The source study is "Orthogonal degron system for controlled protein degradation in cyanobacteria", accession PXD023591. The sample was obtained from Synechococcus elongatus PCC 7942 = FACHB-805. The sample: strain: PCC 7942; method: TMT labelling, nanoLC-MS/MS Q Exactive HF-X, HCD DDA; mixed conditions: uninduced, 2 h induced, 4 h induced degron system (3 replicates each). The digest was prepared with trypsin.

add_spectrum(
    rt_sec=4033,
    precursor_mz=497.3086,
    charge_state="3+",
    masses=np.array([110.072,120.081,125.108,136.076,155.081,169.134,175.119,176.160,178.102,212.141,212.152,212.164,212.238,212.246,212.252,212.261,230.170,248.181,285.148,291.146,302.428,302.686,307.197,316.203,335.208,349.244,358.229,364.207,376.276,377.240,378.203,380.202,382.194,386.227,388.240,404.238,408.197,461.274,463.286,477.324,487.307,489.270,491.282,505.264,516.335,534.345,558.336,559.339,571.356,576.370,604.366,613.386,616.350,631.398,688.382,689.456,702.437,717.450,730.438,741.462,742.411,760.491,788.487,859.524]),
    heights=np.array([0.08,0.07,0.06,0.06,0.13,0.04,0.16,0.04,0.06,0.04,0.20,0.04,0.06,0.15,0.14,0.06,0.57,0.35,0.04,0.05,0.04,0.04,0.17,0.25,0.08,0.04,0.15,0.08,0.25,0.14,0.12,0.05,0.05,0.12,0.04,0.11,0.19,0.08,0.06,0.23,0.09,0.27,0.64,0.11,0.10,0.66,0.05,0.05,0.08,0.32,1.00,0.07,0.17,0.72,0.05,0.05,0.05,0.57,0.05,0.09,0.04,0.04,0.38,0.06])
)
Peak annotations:
Imm-F 120.08
int(PG) 155.08
whole tag 230.17
y4-H2O++ 307.20
y4++ 316.20
a1 349.24
y1 376.28
b1 377.24
a2 463.29
y2 477.32
b2 491.28
y3-H2O 516.34
y3 534.35
a3 576.37
b3 604.37
y4-H2O 613.39
y4 631.40
a4 689.46
y5 702.44
b4 717.45
a5 760.49
b5 788.49
b6 859.52
Hits: {"(tmt)-FNLLAAPGTK(tmt)": "confident, 99%"}
Molecular formula: C64[13C]8H118N14[15N]2O17
Theoretical neutral mass: 1488.9070 Da
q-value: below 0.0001
Residues whose order the peaks leave open: none